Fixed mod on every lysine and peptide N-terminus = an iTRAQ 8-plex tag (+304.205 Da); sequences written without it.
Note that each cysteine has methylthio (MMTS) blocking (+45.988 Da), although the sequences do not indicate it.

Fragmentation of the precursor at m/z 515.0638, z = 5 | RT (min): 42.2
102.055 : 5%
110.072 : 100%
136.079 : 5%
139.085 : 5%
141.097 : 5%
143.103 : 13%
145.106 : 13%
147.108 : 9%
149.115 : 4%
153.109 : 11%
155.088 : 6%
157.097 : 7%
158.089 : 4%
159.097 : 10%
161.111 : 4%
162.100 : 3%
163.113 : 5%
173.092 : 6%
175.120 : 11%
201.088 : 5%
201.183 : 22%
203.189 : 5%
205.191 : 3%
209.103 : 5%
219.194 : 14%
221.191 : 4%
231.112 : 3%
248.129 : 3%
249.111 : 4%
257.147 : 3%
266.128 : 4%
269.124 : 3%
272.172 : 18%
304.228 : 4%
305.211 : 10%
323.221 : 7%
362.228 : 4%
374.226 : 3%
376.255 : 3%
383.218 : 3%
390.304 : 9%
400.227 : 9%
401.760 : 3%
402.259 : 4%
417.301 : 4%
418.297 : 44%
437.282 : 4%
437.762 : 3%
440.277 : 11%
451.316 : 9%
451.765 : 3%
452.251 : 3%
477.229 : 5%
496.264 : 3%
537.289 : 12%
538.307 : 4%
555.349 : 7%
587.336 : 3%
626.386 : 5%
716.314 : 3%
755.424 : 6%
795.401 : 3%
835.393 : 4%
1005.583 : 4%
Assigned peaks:
175.12 → y1
272.17 → y2
400.23 → y3
537.29 → y4
835.39 → y13²⁺
418.30 → b1
555.35 → b2
626.39 → b3
755.42 → b4
795.40 → y6-NH3
390.30 → a1
173.09 → internal-AE-CO
201.09 → internal-AE
209.10 → internal-HA
102.06 → Imm-E
110.07 → Imm-H
305.21 → intact tag
Possible sequences:
* LHAEFAAERDWEQFHQPR: firm, 99%
Modifications: only the fixed ones
Chemical formula: C109[13C]7H167N34[15N]O32
Theoretical neutral mass: 2570.2722 Da
Explained intensity: 50%
Bonds covered: 9 of 17
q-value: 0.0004
Organism: Homo sapiens
Precursor neutral mass: 2570.283 Da

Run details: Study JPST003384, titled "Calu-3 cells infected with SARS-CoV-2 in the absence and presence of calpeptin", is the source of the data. Derived from Homo sapiens. The sample: strain: Calu-3; material: cells. Protease for the digest: trypsin. The measurements were made on TripleTOF 5600.